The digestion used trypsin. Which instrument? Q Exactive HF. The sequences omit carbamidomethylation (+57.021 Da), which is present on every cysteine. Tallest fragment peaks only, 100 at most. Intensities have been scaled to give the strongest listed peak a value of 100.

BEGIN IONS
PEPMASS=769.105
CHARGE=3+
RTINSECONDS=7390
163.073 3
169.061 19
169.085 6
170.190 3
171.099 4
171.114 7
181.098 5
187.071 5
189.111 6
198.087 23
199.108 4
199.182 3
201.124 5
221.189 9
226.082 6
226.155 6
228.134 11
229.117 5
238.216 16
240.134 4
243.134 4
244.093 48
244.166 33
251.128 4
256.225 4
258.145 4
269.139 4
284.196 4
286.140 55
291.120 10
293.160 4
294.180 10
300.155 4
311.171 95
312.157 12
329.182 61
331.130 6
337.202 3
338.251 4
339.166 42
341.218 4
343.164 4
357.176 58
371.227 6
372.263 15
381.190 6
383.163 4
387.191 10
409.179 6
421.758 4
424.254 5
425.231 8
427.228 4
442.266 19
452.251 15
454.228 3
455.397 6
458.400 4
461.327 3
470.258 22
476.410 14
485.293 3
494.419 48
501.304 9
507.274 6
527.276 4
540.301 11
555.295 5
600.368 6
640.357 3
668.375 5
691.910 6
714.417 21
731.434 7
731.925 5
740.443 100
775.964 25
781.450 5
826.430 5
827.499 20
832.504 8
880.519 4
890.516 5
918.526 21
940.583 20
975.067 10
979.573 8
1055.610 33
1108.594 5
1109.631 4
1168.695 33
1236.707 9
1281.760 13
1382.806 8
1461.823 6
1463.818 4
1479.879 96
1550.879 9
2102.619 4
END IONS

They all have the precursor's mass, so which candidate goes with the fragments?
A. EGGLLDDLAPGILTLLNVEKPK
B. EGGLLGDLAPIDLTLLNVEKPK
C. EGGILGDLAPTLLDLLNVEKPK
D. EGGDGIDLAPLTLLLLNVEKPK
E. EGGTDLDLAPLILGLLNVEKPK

C
Matched b and y ions by option: 13 for A, 21 for B, 24 for C, 9 for D and 9 for E.

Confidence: secure, 99%
Explained peaks: 740.44 -> y13^2+; 1479.88 -> y13; 329.18 -> a4; 357.18 -> b4; 286.14 -> int. LGD; 244.09 -> b3; 339.17 -> b4-H2O; 1055.61 -> y9; 244.17 -> y2; 1168.70 -> y10; 775.96 -> y14^2+; 470.26 -> b5; 714.42 -> y6; 918.53 -> y17^2+; 827.50 -> y7; 940.58 -> y8; 442.27 -> a5; 169.06 -> b2-H2O; 452.25 -> b5-H2O; 372.26 -> y3; 1281.76 -> y11; 228.13 -> int. LN; 540.30 -> int. PTLLD; 975.07 -> y18^2+; 501.30 -> y4; 1382.81 -> y12; 832.50 -> y15^2+; 171.11 -> int. GI; 731.43 -> y13-H2O^2+; 600.37 -> y5; 226.16 -> y2-H2O; 691.91 -> y12^2+; 226.08 -> b3-H2O; 229.12 -> int. DL; 181.10 -> int. PT-H2O; 826.43 -> b9; 187.07 -> b2; 731.93 -> y13-NH3^2+; 201.12 -> int. DL-CO; 341.22 -> int. LLN; 258.15 -> int. EK; 284.20 -> int. GIL; 300.16 -> int. DLA; 240.13 -> int. EK-H2O; 343.16 -> int. NVE; 199.11 -> int. PT; 527.28 -> b6